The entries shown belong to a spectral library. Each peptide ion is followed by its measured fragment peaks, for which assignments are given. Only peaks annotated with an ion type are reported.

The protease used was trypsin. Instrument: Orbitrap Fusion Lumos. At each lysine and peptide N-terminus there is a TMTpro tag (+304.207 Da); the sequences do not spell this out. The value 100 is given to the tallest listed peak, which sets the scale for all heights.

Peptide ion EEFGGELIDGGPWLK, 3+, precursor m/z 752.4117
159.091 | 5.7 "imm(W)"
187.071 | 6.7 "internal GE"
256.144 | 21.2 "internal PW-CO"
284.138 | 19.4 "internal PW"
305.215 | 5.7 "cleaved tag"
341.160 | 5.0 "internal GPW"
367.233 | 5.0 "y3-NH3++"
424.271 | 22.7 "y4++"
434.257 | 11.1 "b1"
451.320 | 100.0 "y1"
563.300 | 15.4 "b2"
564.404 | 71.7 "y2"
710.369 | 21.7 "b3"
750.485 | 16.7 "y3"
767.390 | 17.6 "b4"
824.409 | 23.3 "b5"
847.538 | 22.4 "y4"
925.457 | 6.0 "a6"
953.454 | 83.3 "b6"
1038.545 | 7.7 "a7"
1048.529 | 6.9 "b7-H2O"
1066.536 | 41.2 "b7"
1076.606 | 10.7 "y7"
1179.619 | 7.1 "b8"
1294.645 | 9.4 "b9"
1351.673 | 6.6 "b10"
1408.690 | 9.9 "b11"
Conf.: 0.99

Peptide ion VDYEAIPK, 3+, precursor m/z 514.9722
136.076 | 7.1 "imm(Y)"
274.690 | 41.7 "y2++"
293.113 | 2.7 "internal YE"
305.214 | 6.0 "cleaved tag"
376.288 | 3.7 "a1"
404.282 | 10.9 "b1"
451.320 | 31.3 "y1"
519.309 | 37.7 "b2"
548.372 | 100.0 "y2"
654.376 | 3.7 "a3"
682.373 | 36.6 "b3"
783.420 | 8.8 "a4"
811.415 | 65.2 "b4"
854.456 | 6.1 "a5"
882.452 | 48.4 "b5"
967.539 | 1.2 "a6"
995.536 | 1.4 "b6"
Conf.: 0.99

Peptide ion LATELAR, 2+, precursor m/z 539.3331
175.119 | 77.9 "y1"
305.214 | 18.7 "cleaved tag"
342.212 | 11.0 "y3-NH3"
359.239 | 61.1 "y3"
418.299 | 27.8 "b1"
489.336 | 29.4 "b2"
572.372 | 12.4 "b3-H2O"
589.328 | 10.4 "y5"
590.381 | 25.6 "b3"
660.367 | 30.5 "y6"
701.410 | 9.7 "b4-H2O"
719.425 | 100.0 "b4"
832.507 | 41.3 "b5"
903.546 | 19.7 "b6"
Conf.: 0.99

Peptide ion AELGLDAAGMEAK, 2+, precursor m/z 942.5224
305.214 | 32.8 "cleaved tag"
376.251 | 66.1 "b1"
451.320 | 70.3 "y1"
505.293 | 100.0 "b2"
522.357 | 62.1 "y2"
618.377 | 53.9 "b3"
651.398 | 22.9 "y3"
675.401 | 42.1 "b4"
788.479 | 27.7 "b5"
839.461 | 47.3 "y5"
903.511 | 80.7 "b6"
910.495 | 42.0 "y6"
974.546 | 40.8 "b7"
981.535 | 37.0 "y7"
982.536 | 42.6 "y7 13C"
1045.577 | 19.2 "b8"
1046.586 | 24.0 "b8 13C"
1102.603 | 19.1 "b9"
1266.670 | 22.8 "y10"
Conf.: 0.99